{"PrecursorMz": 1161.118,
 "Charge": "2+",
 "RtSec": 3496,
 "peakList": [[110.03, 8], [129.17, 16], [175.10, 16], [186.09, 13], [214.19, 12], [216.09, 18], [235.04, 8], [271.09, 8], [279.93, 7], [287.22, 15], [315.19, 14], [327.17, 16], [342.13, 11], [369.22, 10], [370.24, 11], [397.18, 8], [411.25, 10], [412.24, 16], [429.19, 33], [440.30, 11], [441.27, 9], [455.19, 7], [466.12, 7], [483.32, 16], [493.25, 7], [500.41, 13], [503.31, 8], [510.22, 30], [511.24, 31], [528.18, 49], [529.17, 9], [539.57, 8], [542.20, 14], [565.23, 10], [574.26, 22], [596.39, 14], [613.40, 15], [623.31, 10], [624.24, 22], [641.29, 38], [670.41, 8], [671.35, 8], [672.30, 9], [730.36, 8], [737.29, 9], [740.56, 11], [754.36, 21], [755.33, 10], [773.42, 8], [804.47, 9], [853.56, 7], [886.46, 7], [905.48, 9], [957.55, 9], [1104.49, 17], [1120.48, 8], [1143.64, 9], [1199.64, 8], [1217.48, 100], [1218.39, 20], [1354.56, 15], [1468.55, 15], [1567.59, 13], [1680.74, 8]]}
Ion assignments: y1 +R 175.10, y5 503.31, y6 +A 574.26, y8 +TE 804.47, y9 +T 905.48, y11 +TN 1120.48, y12 +P 1217.48, y13 +H 1354.56, y14 +N 1468.55, y15 +V 1567.59, y16 +I 1680.74, b3 +SAG 216.09, b4 +V 315.19, b5 +N 429.19, b6 +V 528.18, b7 +I 641.29, b8 +I 754.36, b9 +V 853.56, b11 +NH 1104.49, b5-H2O 411.25, b5-NH3 412.24, b6-H2O 510.22, b6-NH3 511.24, b7-H2O 623.31, b7-NH3 624.24, b8-NH3 737.29, a4 287.22, a7 613.40, immonium H 110.03, b6 iso1 529.17, b8 iso1 755.33, y12 iso1 1218.39
Plausible peptides:
#1 SAGVNVIIVNHPTNTTEAGISAR | 0.99
Molecular formula: C98H165N31O34 | Explained intensity: 66% | Bond coverage: 15 of 22 | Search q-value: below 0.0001 | Protein: Putative thymidylate kinase (SPN3US_0100, G5DEJ3) | Protein positions: 28-50 | Protein's organism: Salmonella phage

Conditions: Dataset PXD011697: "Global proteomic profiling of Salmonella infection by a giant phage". The sample was sourced from Salmonella phage SPN3US. Cells pelleted, boiled in SDS buffer, separated on 12% SDS-PAGE, each lane cut into six slices, reduced (TCEP), alkylated (iodoacetamide), trypsin digested in gel; HPLC-ESI-MS/MS on Orbitrap Fusion Lumos. The sample: material: cells; medium: M9CA medium with glucose. Cleavage enzyme: trypsin. Spectrometer: Orbitrap Fusion Lumos. The fragment scans are low resolution (about ±0.5 m/z).